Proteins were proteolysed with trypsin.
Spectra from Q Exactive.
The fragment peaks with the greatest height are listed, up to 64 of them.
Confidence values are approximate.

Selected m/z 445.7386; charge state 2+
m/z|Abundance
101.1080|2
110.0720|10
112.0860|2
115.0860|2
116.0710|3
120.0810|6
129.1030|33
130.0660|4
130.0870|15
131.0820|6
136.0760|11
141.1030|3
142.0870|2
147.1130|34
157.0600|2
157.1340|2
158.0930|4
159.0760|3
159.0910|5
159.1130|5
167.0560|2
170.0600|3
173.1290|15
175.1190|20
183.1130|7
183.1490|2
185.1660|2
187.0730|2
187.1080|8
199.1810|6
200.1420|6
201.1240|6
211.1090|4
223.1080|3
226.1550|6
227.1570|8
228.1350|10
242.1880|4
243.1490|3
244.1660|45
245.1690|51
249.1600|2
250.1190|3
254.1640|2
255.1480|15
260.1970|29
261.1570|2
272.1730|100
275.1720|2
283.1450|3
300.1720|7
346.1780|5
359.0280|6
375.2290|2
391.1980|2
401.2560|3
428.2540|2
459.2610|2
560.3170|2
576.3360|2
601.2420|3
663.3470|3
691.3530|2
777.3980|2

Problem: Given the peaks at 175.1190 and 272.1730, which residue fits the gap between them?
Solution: It works out to 97.0540, which fits proline (P) (residue mass 97.0528).

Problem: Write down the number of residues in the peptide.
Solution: Its length is 7 residues.

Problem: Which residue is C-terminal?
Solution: Arginine, written R.

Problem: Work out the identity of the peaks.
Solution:
- y1 +R, 175.1190
- y2 +P, 272.1730
- y5 +YID, 663.3470
- y6 +N, 777.3980
- b2 +IN, 228.1350
- b3 +Y, 391.1980
- y1-17, 158.0930
- y2-18, 254.1640
- y2-17, 255.1480
- b2-17, 211.1090
- a2, 200.1420
- immonium R-17, 112.0860
- immonium Y, 136.0760

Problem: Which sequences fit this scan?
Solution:
1) INYIDPR 99%

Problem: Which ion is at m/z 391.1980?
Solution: The peak at m/z 391.1980 is the ion b3, which here means the first 3 residues (INY), charge 1+.